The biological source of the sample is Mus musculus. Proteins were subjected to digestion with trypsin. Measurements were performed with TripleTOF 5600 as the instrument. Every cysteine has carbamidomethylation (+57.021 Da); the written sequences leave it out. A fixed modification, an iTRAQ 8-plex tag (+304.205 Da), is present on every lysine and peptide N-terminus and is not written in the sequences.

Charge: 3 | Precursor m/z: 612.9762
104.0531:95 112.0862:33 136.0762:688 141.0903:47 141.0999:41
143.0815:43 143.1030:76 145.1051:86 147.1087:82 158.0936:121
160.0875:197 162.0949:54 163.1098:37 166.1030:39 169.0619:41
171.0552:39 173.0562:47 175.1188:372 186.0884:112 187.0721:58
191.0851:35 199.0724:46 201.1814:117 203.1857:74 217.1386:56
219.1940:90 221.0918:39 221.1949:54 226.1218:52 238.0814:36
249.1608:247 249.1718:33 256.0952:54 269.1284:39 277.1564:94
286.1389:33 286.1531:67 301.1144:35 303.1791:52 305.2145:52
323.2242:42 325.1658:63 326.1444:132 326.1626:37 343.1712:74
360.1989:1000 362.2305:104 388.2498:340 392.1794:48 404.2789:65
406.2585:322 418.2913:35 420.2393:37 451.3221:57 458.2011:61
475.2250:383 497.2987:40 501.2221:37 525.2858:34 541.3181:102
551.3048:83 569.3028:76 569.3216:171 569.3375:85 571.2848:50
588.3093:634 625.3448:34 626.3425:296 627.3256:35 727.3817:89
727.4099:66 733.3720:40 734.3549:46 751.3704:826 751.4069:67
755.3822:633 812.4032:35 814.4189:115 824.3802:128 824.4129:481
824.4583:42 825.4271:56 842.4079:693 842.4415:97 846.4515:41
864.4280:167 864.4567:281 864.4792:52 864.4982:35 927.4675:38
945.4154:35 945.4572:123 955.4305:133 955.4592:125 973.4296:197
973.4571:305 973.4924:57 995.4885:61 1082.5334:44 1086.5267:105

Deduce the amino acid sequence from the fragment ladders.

The neutral mass is 1835.907 Da for the 3+ precursor at m/z 612.9762.

y ions, from the C-terminus, starting at water plus a proton (19.018):
y1 175.1188: +156.1010 = R
y2 303.1791: +128.0603 = Q
y3 360.1989: +57.0198 = G
y4 475.2250: +115.0261 = D
y5 588.3093: +113.0843 = L/I
y6 751.3704: +163.0611 = Y
y7 864.4567: +113.0863 = L/I
y8 995.4885: +131.0318 = M
y9 1082.5334: +87.0449 = S
Taking the last y ion from MH+ leaves 754.38 = an unread stretch

The b ions, taken from the N-terminus, build up from a proton (1.007):
b1 406.2585: +405.2512 = T with the terminal +304.21
b2 569.3216: +163.0631 = Y
b3 626.3425: +57.0209 = G
b4 755.3822: +129.0397 = E
b5 842.4079: +87.0257 = S
b6 973.4571: +131.0492 = M
b7 1086.5267: +113.0696 = L/I

The matched peptide reads TYGESMLYLDGQR and has a calculated mass of 1835.903 Da. The ladders do not distinguish L from I.

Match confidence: almost certain, 99%
Explained peaks: 175.1188 = y1, 303.1791 = y2, 360.1989 = y3, 475.2250 = y4, 588.3093 = y5, 751.3704 = y6, 864.4567 = y7, 995.4885 = y8, 1082.5334 = y9, 406.2585 = b1, 569.3216 = b2, 626.3425 = b3, 755.3822 = b4, 842.4079 = b5, 973.4571 = b6, 1086.5267 = b7, 158.0936 = y1-17, 286.1531 = y2-17, 343.1712 = y3-17, 458.2011 = y4-17, 571.2848 = y5-17, 733.3720 = y6-18, 734.3549 = y6-17, 846.4515 = y7-18, 551.3048 = b2-18, 824.4129 = b5-18, 955.4592 = b6-18, 541.3181 = a2, 814.4189 = a5, 945.4572 = a6, 169.0619 = int(GE-18), 173.0562 = int(DG), 186.0884 = int(GQ), 187.0721 = int(GE), 221.0918 = int(YG), 286.1389 = int(LDG), 301.1144 = int(DGQ), 392.1794 = int(YLD), 104.0531 = imm(M), 112.0862 = imm(R-17), 136.0762 = imm(Y)